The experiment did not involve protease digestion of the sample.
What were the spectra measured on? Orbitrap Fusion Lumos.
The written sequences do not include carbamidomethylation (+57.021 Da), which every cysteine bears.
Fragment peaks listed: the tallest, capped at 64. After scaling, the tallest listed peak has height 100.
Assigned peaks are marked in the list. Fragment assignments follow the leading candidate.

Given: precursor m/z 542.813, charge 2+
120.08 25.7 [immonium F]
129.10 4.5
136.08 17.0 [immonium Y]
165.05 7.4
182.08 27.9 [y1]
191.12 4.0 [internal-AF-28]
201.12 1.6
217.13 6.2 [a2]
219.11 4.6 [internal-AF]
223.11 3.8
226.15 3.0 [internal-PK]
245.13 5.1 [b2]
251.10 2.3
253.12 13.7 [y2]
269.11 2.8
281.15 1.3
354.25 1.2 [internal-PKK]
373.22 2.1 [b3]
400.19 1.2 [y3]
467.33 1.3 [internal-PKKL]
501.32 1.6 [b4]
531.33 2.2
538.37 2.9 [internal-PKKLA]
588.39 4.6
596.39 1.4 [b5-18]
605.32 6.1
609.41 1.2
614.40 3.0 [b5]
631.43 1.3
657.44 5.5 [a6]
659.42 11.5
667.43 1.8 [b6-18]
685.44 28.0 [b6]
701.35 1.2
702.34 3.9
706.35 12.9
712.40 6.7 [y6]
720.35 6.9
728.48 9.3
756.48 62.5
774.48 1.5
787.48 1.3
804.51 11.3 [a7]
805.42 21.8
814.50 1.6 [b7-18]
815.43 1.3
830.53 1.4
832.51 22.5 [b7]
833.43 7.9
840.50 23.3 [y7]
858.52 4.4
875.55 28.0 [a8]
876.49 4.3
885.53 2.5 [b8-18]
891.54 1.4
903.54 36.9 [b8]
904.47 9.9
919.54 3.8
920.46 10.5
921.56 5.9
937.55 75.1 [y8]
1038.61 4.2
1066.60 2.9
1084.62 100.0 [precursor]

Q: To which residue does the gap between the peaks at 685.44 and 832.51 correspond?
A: Gap: 147.07 | Match: phenylalanine (F) | Residue mass: 147.07

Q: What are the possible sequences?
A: FPKKLAFAY (very strong, 99%)

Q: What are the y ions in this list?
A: y1, y2, y3, y6, y7 and y8.